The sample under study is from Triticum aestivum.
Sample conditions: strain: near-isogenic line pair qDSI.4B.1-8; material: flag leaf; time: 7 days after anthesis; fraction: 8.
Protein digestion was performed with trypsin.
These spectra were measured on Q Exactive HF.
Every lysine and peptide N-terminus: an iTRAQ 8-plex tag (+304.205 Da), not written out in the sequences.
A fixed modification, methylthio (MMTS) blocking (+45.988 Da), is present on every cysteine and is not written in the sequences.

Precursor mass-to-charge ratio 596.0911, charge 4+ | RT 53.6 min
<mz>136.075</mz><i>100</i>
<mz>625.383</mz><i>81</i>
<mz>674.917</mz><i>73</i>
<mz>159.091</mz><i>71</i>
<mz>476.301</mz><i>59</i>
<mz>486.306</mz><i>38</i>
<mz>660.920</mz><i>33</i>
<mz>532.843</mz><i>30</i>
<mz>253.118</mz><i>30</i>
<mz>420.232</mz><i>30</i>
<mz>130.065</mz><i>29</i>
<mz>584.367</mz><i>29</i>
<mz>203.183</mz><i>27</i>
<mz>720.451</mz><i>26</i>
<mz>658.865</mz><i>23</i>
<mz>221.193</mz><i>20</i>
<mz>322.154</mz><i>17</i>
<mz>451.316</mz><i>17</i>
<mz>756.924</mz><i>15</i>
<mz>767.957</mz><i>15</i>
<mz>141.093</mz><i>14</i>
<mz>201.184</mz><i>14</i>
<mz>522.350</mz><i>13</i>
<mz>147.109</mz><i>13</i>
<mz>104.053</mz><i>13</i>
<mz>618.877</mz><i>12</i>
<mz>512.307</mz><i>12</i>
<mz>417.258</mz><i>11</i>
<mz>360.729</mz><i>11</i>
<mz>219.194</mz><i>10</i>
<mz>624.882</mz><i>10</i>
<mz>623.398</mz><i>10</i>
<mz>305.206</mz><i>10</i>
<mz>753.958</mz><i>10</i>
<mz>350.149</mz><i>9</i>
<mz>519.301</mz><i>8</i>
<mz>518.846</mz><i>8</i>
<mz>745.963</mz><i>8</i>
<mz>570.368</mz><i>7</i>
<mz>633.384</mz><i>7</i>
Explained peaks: 451.316 is y1 +K; 522.350 is y2 +A; 623.398 is y3 +T; 720.451 is y4 +P; 360.729 is y4^2+; 486.306 is b3^2+ +KYA; 584.367 is b5^2+ +PV; 658.865 is b6^2+ +C; 756.924 is b8-18^2+; 104.053 is imm M; 136.075 is imm Y
Shortlist:
- KYAPVCITMPTAK, probability 0.99
Mods: only the fixed ones; Calculated mass: 2380.3449 Da; Error: -4.0 ppm; Share of listed intensity explained: 30%; Backbone bonds with an ion: 7 of 12; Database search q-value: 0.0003